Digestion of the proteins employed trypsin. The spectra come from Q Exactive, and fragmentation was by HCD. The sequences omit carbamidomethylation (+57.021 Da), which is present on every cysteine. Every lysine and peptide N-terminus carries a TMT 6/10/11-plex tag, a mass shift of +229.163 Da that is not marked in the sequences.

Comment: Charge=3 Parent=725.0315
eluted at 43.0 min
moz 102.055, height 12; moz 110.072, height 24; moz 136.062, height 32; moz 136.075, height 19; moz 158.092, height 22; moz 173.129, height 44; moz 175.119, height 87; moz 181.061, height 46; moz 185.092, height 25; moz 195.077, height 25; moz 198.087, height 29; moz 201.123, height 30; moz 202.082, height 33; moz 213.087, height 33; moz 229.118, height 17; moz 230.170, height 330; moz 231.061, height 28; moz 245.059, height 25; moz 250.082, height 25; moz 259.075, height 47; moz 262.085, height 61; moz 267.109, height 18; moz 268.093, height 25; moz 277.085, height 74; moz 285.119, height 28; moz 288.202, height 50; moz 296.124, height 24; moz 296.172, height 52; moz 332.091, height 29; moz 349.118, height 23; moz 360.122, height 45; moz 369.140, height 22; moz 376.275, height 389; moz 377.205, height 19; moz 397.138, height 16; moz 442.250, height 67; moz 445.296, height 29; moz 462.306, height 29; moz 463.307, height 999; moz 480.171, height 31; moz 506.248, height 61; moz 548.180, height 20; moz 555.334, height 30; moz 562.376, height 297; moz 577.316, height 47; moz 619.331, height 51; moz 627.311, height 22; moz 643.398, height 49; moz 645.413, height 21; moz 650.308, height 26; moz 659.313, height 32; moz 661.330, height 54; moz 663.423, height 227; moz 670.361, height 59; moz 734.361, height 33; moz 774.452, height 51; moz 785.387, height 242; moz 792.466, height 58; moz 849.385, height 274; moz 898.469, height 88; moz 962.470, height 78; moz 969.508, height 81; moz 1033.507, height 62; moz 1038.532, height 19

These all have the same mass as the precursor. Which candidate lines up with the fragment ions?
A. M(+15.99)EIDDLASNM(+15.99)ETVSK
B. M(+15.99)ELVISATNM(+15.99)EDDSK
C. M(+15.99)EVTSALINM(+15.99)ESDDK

A (M(+15.99)EIDDLASNM(+15.99)ETVSK). Count of matched b and y ions: 12 for A, 5 for B and 4 for C.

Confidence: 0.99
Assigned peaks: 102.06 [E immonium], 173.13 [internal TV-CO], 201.12 [internal TV], 202.08 [internal SN], 229.12 [internal ID], 230.17 [tag ion], 231.06 [internal DD], 259.08 [internal M(+15.99)E-H2O], 262.09 [internal NM(+15.99)], 277.09 [internal M(+15.99)E], 349.12 [internal SNM(+15.99)], 376.28 [y1+], 377.21 [b1+], 442.25 [b2-CH4SO+], 445.30 [y2-H2O+], 463.31 [y2+], 506.25 [b2+], 555.33 [b3-CH4SO+], 562.38 [y3+], 619.33 [b3+], 645.41 [y4-H2O+], 663.42 [y4+], 670.36 [b4-CH4SO+], 734.36 [b4+], 774.45 [y5-H2O+], 785.39 [b5-CH4SO+], 792.47 [y5+], 849.39 [b5+], 898.47 [b6-CH4SO+], 962.47 [b6+], 969.51 [b7-CH4SO+], 1033.51 [b7+]